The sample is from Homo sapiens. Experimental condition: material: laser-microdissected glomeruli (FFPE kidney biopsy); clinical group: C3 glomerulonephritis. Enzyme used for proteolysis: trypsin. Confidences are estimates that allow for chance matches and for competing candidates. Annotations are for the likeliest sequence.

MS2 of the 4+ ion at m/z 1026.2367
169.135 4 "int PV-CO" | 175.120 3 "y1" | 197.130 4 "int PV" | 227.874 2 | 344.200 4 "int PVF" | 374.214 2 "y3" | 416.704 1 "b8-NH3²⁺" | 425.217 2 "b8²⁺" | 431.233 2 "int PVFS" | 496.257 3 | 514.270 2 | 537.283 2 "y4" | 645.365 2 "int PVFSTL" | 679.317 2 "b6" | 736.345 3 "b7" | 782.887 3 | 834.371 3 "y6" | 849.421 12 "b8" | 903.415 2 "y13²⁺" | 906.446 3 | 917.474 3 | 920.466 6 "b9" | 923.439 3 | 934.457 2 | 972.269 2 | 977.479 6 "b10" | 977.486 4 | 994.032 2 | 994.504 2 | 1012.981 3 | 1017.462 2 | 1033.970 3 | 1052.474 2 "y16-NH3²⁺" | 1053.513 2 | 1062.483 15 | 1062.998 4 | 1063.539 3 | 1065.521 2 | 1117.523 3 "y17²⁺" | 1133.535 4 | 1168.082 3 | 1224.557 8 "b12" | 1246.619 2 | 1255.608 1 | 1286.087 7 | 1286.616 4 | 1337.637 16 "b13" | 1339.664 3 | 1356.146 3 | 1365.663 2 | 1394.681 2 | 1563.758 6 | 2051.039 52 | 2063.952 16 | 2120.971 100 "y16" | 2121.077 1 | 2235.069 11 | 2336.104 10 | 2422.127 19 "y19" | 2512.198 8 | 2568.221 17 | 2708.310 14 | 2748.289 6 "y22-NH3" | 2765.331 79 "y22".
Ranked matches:
1. AHNQDLGLAGSC[+57.0215]LPVFSTLPFAYC[+57.0215]NIH[+57.0215]QVC[+57.0215]HYAQR - doubtful